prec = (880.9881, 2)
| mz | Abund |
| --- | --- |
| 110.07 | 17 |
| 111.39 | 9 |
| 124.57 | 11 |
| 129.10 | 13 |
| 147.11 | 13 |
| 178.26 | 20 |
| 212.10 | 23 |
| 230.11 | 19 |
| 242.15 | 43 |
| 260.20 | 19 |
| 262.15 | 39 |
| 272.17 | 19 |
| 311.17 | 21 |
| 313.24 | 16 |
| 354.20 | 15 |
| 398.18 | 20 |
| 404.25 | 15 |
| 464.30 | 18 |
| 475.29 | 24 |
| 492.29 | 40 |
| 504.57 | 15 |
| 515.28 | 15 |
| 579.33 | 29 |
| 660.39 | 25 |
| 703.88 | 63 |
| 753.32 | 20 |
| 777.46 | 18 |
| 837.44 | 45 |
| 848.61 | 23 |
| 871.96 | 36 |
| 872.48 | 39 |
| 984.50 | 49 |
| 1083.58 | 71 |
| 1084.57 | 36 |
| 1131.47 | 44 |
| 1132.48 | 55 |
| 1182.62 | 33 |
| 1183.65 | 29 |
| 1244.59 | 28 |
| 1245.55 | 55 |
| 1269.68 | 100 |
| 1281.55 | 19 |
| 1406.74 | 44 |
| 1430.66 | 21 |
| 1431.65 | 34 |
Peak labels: 1269.68 [y13]; 1083.58 [y11]; 703.88 [y14(2+)]; 984.50 [y10]; 837.44 [y9]; 1406.74 [y14]; 242.15 [b3]; 492.29 [b5]; 872.48 [p-NH3(2+)]; 579.33 [b6]; 660.39 [b7-H2O]; 475.29 [y5]; 260.20 [y2]; 777.46 [b8]; 464.30 [a5]; 110.07 [immonium H]; 404.25 [y4]; 147.11 [y1]; 129.10 [y1-H2O]
Match: IGAIHSVVFAGFSAGSLK
Assignment confidence: 99%
Competing matches: none
Modifications: none | Calculated monoisotopic mass: 1759.9621 Da | Error: -0.3 ppm | Bonds covered: 11 of 17 | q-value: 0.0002 | Precursor neutral mass: 1759.962 Da | Order not shown by the fragments: I1-A3, A10-S13, G15-S16

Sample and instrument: Sample conditions: organism: Saccharomyces cerevisiae. Digestion enzyme: trypsin. The method of fragmentation was HCD.